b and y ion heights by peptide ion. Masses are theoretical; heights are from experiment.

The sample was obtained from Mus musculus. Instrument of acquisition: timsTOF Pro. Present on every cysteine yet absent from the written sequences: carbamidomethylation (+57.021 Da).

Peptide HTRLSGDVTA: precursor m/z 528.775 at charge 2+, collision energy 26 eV
395.2150 57 b3
508.2990 33 b4
595.3311 43 b5
652.3525 27 b6
662.3356 18 y7
767.3795 64 b7
818.4366 16 y8
866.4479 100 b8
919.4843 28 y9
967.4955 36 b9

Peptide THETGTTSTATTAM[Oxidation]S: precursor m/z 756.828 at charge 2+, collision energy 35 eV
324.1224 39 y3
368.1565 81 b3
425.1701 21 y4
469.2041 48 b4
526.2177 72 y5
526.2256 100 b5
597.2549 54 y6
627.2733 65 b6
698.3026 65 y7
728.3210 26 b7
785.3345 26 y8
815.3530 25 b8
886.3823 62 y9
916.4007 82 b9
987.4299 44 y10
987.4378 49 b10
1088.4855 27 b11

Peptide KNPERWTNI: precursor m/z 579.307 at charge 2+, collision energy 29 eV
340.1979 6 b3
347.1925 9 y3
469.2405 10 b4
533.2719 7 y4
625.3416 13 b5
689.3729 8 y5
811.4210 16 b6
818.4155 9 y6
912.4686 6 b7
915.4683 100 y7
1026.5116 6 b8
1029.5112 24 y8

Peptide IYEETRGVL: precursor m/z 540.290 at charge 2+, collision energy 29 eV
406.1973 9 b3
444.2929 8 y4
535.2399 7 b4
545.3406 21 y5
674.3832 28 y6
792.3887 9 b6
803.4258 100 y7
849.4101 10 b7
948.4785 14 b8
966.4891 40 y8

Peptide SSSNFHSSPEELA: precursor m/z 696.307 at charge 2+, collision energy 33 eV
332.1816 45 y3
558.2770 38 y5
660.2736 72 b6
732.3410 13 y7
747.3057 15 b7
834.3376 62 b8
869.4000 17 y8
1060.4330 100 b10